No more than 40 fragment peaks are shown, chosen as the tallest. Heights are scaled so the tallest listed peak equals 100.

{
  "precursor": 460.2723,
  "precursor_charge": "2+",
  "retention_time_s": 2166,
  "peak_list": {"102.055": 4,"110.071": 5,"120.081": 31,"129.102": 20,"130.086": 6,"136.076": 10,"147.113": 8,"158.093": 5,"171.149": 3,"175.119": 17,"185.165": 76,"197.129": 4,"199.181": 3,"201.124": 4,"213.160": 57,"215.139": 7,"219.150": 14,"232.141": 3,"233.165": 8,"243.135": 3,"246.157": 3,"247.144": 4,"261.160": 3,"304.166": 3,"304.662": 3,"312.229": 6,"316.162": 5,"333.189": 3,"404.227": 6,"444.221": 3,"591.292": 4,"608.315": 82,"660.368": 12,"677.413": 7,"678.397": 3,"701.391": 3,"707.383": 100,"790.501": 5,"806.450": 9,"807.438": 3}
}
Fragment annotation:
| m/z | ion |
|---|---|
| 175.119 | y1 |
| 232.141 | y2 |
| 333.189 | y3 |
| 404.227 | y4 |
| 608.315 | y6 |
| 304.662 | y6++ |
| 707.383 | y7 |
| 806.450 | y8 |
| 213.160 | b2 |
| 312.229 | b3 |
| 158.093 | y1-NH3 |
| 316.162 | y3-NH3 |
| 444.221 | y5-NH3 |
| 591.292 | y6-NH3 |
| 185.165 | a2 |
| 219.150 | int. VF-CO |
| 247.144 | int. VF |
| 304.166 | int. VFG |
| 120.081 | F immonium |
Top candidate: IVVFGATGR [99%]
PTMs: none
Calculated mass: 918.5287 Da
Precursor mass error: +1.5 ppm
Bonds covered: 7 of 8
Observed mass: 918.530 Da
Residues the ladder does not order: F4-G5

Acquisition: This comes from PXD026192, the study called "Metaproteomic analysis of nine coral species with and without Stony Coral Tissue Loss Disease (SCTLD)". The proteins had been digested by trypsin. Spectra from Orbitrap Fusion Lumos.